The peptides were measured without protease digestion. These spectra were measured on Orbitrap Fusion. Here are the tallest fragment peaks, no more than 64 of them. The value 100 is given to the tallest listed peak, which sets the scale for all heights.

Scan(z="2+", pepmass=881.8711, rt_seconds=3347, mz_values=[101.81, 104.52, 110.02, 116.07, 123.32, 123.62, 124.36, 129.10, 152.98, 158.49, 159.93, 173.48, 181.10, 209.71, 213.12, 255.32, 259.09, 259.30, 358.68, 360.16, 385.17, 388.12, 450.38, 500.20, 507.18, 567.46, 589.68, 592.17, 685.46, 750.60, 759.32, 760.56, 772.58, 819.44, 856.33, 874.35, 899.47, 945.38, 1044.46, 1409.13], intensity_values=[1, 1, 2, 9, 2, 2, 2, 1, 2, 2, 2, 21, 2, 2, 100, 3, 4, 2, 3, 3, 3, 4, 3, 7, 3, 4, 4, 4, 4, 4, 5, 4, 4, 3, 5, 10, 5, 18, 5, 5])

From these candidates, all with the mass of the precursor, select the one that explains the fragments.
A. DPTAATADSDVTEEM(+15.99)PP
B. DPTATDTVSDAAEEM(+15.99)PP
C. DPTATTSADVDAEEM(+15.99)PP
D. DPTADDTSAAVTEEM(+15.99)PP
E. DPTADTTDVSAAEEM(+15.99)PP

DPTADDTSAAVTEEM(+15.99)PP (D). Matched b and y ions: 6 for A, 4 for B, 4 for C, 8 for D and 5 for E.

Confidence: 99%
Labelled peaks: 213.12 is y2 | 945.38 is b10 | 874.35 is b9 | 116.07 is y1 | 500.20 is b5 | 1044.46 is b11 | 856.33 is b9-H2O | 259.09 is int(EE) | 385.17 is b4 | 507.18 is int(TEEM(+15.99)) | 360.16 is y3